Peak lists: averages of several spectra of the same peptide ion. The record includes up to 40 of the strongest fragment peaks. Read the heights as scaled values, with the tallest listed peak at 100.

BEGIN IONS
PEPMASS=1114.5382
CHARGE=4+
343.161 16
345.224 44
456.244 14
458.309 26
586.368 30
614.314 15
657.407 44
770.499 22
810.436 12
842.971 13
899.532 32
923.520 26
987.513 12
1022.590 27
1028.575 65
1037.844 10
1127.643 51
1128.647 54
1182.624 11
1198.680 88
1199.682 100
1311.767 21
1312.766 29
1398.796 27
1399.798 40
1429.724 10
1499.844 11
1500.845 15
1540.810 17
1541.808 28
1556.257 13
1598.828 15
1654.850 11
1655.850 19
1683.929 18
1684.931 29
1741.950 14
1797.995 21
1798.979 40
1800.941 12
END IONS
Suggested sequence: NLDLIC[+57.0215]AN[+0.9840]DVSQPTQGFNSDNNALHLFWQDGDKVLPLER
Certainty: 0.35
Other contenders: NLDLIC[+57.0215]ANDVSQPTQGFNSDN[+0.9840]NALHLFWQDGDKVLPLER (0.10); NLDLIC[+57.0215]ANDVSQPTQGFN[+0.9840]SDNNALHLFWQDGDKVLPLER (0.10); NLDLIC[+57.0215]ANDVSQPTQGFNSDNN[+0.9840]ALHLFWQDGDKVLPLER (0.05)
Positional isomers that this scan does not fully resolve.
Interpreted peaks under the best match: 343.16 = b3, 456.24 = b4, 1037.84 = y27+++, 1556.26 = y27++, 1654.85 = y29-H2O++

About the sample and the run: Origin (species): Escherichia coli. The spectra were recorded with HCD fragmentation.